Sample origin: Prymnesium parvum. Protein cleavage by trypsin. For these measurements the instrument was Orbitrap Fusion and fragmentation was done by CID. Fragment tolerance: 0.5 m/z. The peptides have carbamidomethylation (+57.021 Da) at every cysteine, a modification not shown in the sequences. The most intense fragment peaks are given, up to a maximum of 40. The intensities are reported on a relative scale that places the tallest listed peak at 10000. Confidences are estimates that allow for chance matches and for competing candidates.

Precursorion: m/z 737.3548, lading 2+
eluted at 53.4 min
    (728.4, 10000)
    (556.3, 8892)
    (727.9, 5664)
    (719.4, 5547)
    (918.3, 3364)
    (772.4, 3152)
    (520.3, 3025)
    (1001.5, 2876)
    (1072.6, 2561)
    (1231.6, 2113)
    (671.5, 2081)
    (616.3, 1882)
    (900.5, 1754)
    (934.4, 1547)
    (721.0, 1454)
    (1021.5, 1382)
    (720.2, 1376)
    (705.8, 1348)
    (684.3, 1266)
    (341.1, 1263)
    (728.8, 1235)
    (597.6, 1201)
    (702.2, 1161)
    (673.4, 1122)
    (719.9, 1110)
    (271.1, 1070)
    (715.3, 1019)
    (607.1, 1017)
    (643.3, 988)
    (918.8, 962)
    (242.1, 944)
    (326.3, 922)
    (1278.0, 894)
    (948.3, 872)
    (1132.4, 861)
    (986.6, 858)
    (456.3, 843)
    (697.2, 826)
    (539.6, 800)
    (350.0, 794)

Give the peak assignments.
271.1  b3
456.3  b5-NH3
556.3  y5
671.5  y6
684.3  b7-H2O
702.2  b7
728.4  p-H2O²⁺
772.4  y7
900.5  y8
918.3  b9
1001.5  y9
1072.6  y10

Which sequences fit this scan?
VGNMATQTDPLNGR (prob. 99%)

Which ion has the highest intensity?
The peak at m/z 728.4 is the ion p-H2O²⁺, which here means the whole peptide after loss of water.

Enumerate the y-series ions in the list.
y5, y6, y7, y8, y9 and y10.